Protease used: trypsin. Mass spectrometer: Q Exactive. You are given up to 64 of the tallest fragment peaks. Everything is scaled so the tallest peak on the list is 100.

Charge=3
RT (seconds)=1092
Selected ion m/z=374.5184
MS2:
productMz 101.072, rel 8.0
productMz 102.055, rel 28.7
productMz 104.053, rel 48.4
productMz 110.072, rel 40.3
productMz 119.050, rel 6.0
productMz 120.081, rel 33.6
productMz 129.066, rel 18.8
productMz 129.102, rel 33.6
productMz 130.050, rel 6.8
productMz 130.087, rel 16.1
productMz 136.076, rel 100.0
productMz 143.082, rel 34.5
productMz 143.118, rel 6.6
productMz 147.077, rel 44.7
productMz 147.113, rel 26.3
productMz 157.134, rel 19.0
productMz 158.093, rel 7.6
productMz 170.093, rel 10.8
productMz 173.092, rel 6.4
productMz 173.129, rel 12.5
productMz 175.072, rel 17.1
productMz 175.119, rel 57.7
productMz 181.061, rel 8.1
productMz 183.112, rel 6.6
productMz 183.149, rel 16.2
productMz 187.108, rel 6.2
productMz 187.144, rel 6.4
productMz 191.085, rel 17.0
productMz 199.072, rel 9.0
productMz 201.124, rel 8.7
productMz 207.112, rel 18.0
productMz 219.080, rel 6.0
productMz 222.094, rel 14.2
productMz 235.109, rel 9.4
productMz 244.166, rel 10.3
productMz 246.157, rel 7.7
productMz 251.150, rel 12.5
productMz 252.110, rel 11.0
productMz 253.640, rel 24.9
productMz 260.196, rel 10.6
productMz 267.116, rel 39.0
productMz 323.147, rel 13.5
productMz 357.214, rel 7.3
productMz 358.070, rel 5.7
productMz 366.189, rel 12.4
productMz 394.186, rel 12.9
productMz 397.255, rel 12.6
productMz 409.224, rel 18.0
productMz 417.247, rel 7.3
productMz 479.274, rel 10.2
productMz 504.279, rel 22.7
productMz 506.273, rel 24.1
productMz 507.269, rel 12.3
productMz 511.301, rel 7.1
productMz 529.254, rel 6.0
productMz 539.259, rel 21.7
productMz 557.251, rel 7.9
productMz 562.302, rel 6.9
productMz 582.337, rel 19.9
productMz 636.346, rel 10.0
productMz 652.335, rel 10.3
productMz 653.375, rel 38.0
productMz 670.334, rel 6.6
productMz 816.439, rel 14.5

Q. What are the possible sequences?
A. SSMYAANHLK
Probability: 99%
Alternatives: none found

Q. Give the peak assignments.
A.
* 104.053 = imm. M
* 110.072 = imm. H
* 129.102 = y1-H2O
* 130.087 = y1-NH3
* 136.076 = imm. Y
* 147.077 = a2
* 147.113 = y1
* 175.072 = b2
* 260.196 = y2
* 323.147 = ANH internal
* 394.186 = AANH internal
* 397.255 = y3
* 511.301 = y4
* 582.337 = y5
* 636.346 = y6-NH3
* 653.375 = y6
* 816.439 = y7